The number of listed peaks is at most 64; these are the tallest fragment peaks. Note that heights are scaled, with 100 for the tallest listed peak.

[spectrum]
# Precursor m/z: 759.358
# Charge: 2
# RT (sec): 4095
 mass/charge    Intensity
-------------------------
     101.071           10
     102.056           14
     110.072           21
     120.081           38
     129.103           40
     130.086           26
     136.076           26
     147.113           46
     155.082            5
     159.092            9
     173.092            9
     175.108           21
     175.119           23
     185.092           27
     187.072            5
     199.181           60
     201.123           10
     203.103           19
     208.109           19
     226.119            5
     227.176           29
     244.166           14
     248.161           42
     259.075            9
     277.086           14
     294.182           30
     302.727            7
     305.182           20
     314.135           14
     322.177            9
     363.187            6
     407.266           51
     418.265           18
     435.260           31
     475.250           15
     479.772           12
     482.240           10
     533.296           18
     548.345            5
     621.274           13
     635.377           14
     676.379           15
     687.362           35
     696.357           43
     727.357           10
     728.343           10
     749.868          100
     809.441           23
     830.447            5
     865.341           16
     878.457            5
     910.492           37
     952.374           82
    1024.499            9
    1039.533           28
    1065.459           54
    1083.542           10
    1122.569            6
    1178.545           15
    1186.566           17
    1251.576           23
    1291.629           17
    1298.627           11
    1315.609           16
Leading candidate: QPLLLSEDEEDTK isolated at M+1
Probability correct: 90%
Modifications: none
Calculated mass: 1515.7304 Da
Share of listed intensity explained: 42%
Cleavages seen: 9 of 12
Measured neutral mass: 1516.701 Da (M+1 peak)
Peak assignments: {"y1": 147.113, "y2": 248.161, "y3": 363.187, "y5": 621.274, "y7": 865.341, "y8": 952.374, "y9": 1065.459, "y10": 1178.545, "y11": 1291.629, "b2": 226.119, "y1-18": 129.103, "y1-17": 130.086, "b2-18": 208.109, "b3-17": 322.177, "b4-17": 435.260, "b5-17": 548.345, "b6-17": 635.377, "b8-18": 878.457, "b11-18": 1251.576, "a1": 101.071, "parent-18^2+": 749.868, "imm. E": 102.056}
Likely also present: TTEM[Oxidation]ETIYDLGTK, 2+, precursor 759.36. Ions: b2 203.103, y3 305.182, y4 418.265, y5 533.296, y6 696.357, y7 809.441, y8 910.492, y9 1039.533, y10 1186.566, y11 1315.609

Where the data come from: The sample material stems from Homo sapiens. Conditions of this sample: material: saliva; clinical group: healthy; fraction: 5. Proteolysis: trypsin. Peptides were fragmented with HCD.